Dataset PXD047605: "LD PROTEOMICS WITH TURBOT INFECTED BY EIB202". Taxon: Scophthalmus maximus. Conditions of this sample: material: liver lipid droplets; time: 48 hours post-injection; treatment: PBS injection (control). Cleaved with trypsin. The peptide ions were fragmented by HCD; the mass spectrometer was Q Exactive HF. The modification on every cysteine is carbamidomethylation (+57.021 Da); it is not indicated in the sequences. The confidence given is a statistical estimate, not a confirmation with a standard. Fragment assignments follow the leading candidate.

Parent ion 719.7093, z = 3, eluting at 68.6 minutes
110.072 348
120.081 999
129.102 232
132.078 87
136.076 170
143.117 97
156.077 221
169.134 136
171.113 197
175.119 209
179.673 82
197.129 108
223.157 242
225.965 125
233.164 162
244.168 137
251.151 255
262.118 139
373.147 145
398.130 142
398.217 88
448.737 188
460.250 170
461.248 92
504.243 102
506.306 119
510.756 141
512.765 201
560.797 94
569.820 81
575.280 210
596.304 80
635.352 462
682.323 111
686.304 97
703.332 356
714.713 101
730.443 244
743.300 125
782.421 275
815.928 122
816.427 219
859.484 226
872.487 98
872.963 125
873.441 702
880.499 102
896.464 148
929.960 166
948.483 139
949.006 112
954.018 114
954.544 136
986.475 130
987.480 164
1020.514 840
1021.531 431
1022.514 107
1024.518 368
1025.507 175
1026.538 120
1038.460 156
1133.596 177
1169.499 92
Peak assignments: 175.119: y1, 460.250: y4, 575.280: y5, 703.332: y6, 816.427: y7, 873.441: y8, 1020.514: y9, 510.756: y9++, 1133.596: y10, 251.151: b2, 506.306: b5, 635.352: b6, 782.421: b7, 896.464: b8, 448.737: b8++, 1024.518: b9, 512.765: b9++, 686.304: y6-NH3, 560.797: b10-NH3++, 223.157: a2, 143.117: internal GI-CO, 171.113: internal GI, 262.118: internal FN, 110.072: immonium H, 120.081: immonium F
ID: HIALAEFNQLFGIQDGVER
Match confidence: very strong
Monoisotopic mass: 2156.1015 Da; Precursor mass error: +2.1 ppm; Explained intensity: 57%; Cleavages seen: 13 of 18; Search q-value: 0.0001; Observed mass: 2156.106 Da; Residues whose order the peaks leave open: H1-I2, A3-A5, G16-E18